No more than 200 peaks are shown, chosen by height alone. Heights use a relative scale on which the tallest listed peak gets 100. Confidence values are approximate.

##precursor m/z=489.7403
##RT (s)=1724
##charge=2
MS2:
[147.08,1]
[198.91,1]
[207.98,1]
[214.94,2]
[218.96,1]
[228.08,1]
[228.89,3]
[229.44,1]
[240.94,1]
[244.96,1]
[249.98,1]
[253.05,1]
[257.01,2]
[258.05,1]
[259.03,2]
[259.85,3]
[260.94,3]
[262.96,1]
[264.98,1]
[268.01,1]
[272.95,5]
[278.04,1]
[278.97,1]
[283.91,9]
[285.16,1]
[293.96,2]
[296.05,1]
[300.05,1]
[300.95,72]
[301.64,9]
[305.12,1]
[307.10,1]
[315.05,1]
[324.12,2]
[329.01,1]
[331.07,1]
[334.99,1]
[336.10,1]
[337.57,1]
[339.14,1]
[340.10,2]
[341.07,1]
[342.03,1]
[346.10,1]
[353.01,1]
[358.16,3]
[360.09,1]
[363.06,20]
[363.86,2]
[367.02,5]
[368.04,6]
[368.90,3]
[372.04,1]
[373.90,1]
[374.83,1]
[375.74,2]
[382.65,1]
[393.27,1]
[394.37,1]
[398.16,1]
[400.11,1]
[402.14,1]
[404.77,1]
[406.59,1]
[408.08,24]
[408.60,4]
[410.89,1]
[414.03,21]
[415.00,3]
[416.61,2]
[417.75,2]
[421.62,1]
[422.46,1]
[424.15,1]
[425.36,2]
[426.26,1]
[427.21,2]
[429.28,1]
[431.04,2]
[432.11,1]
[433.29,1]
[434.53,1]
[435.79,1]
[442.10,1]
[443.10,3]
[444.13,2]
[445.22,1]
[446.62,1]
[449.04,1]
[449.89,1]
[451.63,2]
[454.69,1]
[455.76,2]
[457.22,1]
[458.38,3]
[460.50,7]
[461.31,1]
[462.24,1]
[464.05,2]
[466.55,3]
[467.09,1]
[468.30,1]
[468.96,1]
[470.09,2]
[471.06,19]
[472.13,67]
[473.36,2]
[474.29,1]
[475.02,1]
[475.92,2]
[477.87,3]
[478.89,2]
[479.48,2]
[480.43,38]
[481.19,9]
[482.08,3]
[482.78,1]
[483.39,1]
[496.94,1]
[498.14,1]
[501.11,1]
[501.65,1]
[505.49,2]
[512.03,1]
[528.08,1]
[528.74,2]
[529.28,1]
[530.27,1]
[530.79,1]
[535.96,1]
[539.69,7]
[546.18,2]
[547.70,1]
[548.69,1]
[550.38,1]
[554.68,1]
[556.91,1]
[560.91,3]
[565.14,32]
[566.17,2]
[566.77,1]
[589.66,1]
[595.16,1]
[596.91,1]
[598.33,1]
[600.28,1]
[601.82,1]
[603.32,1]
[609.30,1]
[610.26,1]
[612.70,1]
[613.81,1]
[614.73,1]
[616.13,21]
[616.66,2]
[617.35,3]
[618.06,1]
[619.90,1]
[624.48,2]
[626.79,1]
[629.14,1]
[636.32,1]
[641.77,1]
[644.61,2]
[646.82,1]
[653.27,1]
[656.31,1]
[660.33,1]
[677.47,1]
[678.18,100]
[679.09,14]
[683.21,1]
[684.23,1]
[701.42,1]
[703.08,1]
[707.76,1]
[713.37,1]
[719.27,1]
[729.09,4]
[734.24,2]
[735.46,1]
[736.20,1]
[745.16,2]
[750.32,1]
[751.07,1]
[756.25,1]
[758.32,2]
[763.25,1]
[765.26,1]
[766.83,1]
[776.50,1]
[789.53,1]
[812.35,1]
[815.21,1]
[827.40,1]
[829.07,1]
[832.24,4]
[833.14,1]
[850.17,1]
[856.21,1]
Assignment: YHLSDLCK
Posterior probability: 99%
Mass error: +2.0 ppm
Share of listed intensity explained: 51%
Backbone bonds with an ion: 6 of 7
Protein: Immunoglobulin J chain (JCHAIN, P01591)
Species: Homo sapiens
Neutral mass: 977.466 Da
Cleavage: one end was not made by the enzyme
Fragment assignments: 678.18 (y6), 300.95 (b2), 480.43 (parent-H2O^2), 565.14 (y5), 408.08 (y7^2), 414.03 (b3), 616.13 (b5), 363.06 (y3), 679.09 (y6 iso1), 272.95 (a2), 832.24 (b7), 729.09 (b6), 415.00 (b3 iso1), 566.17 (y5 iso1), 833.14 (b7 iso1)

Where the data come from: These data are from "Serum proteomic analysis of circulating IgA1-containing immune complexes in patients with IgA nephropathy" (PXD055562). The sample originates from Homo sapiens. Recorded for this sample: material: blood serum; extract: polymeric IgA1 fraction. Protease: trypsin. Which instrument? LTQ Orbitrap Velos. Fragments were measured at unit resolution, so match them within 0.5 m/z.